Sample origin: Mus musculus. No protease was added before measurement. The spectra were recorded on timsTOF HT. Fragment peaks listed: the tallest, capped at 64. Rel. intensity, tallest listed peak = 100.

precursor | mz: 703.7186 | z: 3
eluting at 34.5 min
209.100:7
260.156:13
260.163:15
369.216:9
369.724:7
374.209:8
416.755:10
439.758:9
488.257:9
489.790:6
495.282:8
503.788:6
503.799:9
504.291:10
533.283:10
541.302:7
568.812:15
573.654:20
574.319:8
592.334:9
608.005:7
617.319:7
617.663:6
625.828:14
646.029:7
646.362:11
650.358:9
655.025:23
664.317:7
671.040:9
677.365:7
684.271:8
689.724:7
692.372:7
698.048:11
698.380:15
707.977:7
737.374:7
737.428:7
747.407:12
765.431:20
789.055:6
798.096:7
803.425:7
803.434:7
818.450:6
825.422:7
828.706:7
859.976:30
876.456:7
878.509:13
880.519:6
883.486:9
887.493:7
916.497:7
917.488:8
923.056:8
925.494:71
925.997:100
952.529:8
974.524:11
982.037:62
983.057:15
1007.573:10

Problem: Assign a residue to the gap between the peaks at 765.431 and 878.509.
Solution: Peak-to-peak difference 113.078; matches leucine or isoleucine (L/I), residue mass 113.084.

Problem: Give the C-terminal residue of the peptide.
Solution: It is glutamine (Q).

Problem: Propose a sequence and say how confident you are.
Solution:
1. HAVKDTILQENLKDIMLQ | 99%

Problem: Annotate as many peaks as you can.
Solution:
209.100 → b(2)+
260.163 → y(2)+
374.209 → y(6)++
439.758 → b(8)++
488.257 → int(KDIM)
503.788 → b(9)++
533.283 → b(5)-H2O+
698.048 → precursor-NH3+++
698.380 → precursor-NH3+++ isotope
737.428 → a(7)+
747.407 → y(6)+
765.431 → b(7)+
803.434 → b(14)++
859.976 → b(15)++
878.509 → b(8)+
916.497 → b(16)-H2O++
925.494 → b(16)++
925.997 → b(16)++ isotope
982.037 → b(17)++

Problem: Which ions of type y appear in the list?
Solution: y2 and y6.

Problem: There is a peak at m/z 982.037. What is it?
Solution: m/z 982.037 is identified as b(17)++, representing the first 17 residues (HAVKDTILQENLKDIML), charge 2+.

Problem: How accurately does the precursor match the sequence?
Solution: m/z (calc) = 703.7173; error = +1.9 ppm.